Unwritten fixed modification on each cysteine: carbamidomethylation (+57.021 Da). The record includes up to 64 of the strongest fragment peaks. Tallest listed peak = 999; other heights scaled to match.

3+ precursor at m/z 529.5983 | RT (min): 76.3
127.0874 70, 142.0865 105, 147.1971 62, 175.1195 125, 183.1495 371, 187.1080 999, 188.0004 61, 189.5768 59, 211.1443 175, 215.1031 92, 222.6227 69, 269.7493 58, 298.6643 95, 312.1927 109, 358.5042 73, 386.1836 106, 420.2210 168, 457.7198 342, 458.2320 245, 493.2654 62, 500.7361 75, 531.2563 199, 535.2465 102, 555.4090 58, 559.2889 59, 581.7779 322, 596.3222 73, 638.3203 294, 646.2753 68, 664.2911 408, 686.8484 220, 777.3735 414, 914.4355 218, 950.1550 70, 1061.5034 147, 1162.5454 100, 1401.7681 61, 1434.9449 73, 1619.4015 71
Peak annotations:
175.1195	y1 +R
420.2210	y4 +SSA
535.2465	y5 +D
664.2911	y6 +E
777.3735	y7 +L
914.4355	y8 +H
457.7198	y8(2+)
1061.5034	y9 +F
531.2563	y9(2+)
1162.5454	y10 +T
581.7779	y10(2+)
638.3203	y11(2+) +L
686.8484	y12(2+) +P
458.2320	y12(3+)
215.1031	b2 +DV
646.2753	y6-H2O
187.1080	a2
183.1495	internal-PL-CO
211.1443	internal-PL
312.1927	internal-PLT
386.1836	internal-TFH
596.3222	internal-PLTFH
Potential peptides: {"DVPLTFHLEDSSAR": 0.99}
Mods: none
Molecular formula: C69H107N19O24
Monoisotopic mass: 1585.7736 Da
Backbone bonds with an ion: 10 of 13
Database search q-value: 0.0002
Protein match: Protein split ends isoform X1 (LOC113492996, A0A7E5VE49)
Location: 949-962
Species: Trichoplusia ni

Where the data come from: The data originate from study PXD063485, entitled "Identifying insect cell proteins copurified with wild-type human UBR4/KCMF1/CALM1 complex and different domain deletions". Sample origin: Trichoplusia ni. Conditions of this sample: strain: High Five cells; material: purified recombinant human UBR4/KCMF1/CALM1 complex with copurified insect proteins; extract: HisTrap affinity and size-exclusion purification. The protein sample was treated with Asp-N for digestion. The mass spectrometer used was Orbitrap Exploris 480, with HCD as the fragmentation method.